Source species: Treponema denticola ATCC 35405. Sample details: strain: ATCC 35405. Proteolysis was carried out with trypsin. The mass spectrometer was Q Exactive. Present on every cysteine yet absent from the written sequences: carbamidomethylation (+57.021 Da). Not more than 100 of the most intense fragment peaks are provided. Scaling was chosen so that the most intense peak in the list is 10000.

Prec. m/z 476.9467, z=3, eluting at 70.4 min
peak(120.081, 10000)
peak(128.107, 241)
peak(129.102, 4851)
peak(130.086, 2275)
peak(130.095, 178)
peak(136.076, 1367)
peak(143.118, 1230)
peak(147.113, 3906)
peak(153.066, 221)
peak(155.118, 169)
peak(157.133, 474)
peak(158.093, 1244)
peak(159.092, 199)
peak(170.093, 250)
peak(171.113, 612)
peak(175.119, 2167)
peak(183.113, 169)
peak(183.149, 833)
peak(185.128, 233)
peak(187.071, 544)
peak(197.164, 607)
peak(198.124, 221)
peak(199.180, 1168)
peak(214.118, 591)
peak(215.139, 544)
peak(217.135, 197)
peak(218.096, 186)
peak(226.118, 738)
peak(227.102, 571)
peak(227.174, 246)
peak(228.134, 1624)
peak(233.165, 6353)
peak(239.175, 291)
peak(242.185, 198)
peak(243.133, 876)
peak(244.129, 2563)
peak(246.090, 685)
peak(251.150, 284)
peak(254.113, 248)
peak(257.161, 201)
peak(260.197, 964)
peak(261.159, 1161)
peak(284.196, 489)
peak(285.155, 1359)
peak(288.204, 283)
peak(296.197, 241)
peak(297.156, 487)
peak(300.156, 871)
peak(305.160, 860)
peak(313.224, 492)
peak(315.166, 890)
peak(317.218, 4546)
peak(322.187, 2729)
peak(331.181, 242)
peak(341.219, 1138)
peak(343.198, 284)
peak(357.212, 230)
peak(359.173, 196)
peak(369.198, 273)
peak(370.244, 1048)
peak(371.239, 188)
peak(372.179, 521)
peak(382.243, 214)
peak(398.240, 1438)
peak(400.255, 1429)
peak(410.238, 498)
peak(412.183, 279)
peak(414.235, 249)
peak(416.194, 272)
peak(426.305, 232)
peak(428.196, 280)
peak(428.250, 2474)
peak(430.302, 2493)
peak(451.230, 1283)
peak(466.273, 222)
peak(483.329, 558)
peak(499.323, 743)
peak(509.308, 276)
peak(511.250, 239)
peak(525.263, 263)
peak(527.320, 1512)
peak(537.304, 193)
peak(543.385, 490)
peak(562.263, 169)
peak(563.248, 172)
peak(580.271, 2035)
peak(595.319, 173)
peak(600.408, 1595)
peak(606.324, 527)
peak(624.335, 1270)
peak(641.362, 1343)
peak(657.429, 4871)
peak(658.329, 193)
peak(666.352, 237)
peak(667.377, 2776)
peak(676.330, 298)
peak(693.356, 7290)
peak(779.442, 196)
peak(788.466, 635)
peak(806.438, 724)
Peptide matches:
* KDAIVNMGGLIGIK [99%]
Modified residues: none | Elemental formula: C63H113N17O18S | Monoisotopic mass: 1427.8170 Da | Mass error: +0.9 ppm | Intensity explained: 44% | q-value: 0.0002 | Protein: Tryptophanase (tnaA, Q73R41) | Residues: 258-271 | Stretches of unproven order: K1-D2
Ion assignments:
- y7, 657.429
- y1-18, 129.102
- y3, 317.218
- y1, 147.113
- b2, 244.129
- y4, 430.302
- b4, 428.250
- y1-17, 130.086
- GGL internal, 228.134
- y6, 600.408
- b5, 527.320
- AIVN internal, 398.240
- a4, 400.255
- b6, 641.362
- b6-17, 624.335
- GGLI internal, 341.219
- y2, 260.197
- b3, 315.166
- DAI internal, 300.156
- a5, 499.323
- b2-18, 226.118
- MGG internal, 246.090
- y8, 788.466
- b2-17, 227.102
- b4-18, 410.238
- y5, 543.385
- AIV internal, 284.196
- b3-18, 297.156
- b5-18, 509.308
- y2-18, 242.185
- MGGL internal, 359.173